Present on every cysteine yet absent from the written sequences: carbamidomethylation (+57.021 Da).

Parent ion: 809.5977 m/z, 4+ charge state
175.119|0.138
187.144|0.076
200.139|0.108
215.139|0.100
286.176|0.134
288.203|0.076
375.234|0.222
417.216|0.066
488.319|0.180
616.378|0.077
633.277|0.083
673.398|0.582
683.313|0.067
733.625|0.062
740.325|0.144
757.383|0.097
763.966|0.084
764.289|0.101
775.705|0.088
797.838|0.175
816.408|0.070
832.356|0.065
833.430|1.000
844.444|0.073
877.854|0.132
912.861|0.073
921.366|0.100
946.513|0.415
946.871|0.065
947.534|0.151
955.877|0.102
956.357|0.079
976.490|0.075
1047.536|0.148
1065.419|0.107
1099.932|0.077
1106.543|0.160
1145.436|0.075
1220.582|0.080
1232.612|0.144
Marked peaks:
- y1 +R, 175.119
- y2 +I, 288.203
- y3 +S, 375.234
- y4 +L, 488.319
- y5 +Q, 616.378
- y6 +G, 673.398
- y7 +C, 833.430
- y7++, 417.216
- y8 +L, 946.513
- y9 +C, 1106.543
- y10 +N, 1220.582
- b7, 844.444
- b10++ +CTC, 633.277
- b12++ +VD, 740.325
- b13++ +D, 797.838
- b14++ +C, 877.854
- b15++ +S, 921.366
- b18++ +SSN, 1065.419
- b19++ +C, 1145.436
- b19+++, 763.966
- y7-NH3, 816.408
- b15-NH3++, 912.861
- b16-H2O++, 955.877
- a2, 200.139
- internal IT-CO, 187.144
- internal IT, 215.139
Candidates, best first: {"NITHLQHCTCVDDCSSSNCLCGQLSIR": "99%"}
Modifications: only the fixed ones; Bonds covered: 16 of 26; Precursor neutral mass: 3234.362 Da; Order not fixed by the main ion series: N1-H7, C8-C10, V11-D12

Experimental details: The biological source of the sample is Homo sapiens. Recorded for this sample: strain: NB4; material: cells; medium: RPMI-1640; method: label-free nanoLC-MS/MS, Q Exactive, Top10 HCD. Digestion of the proteins employed trypsin. Fragmentation was carried out by HCD.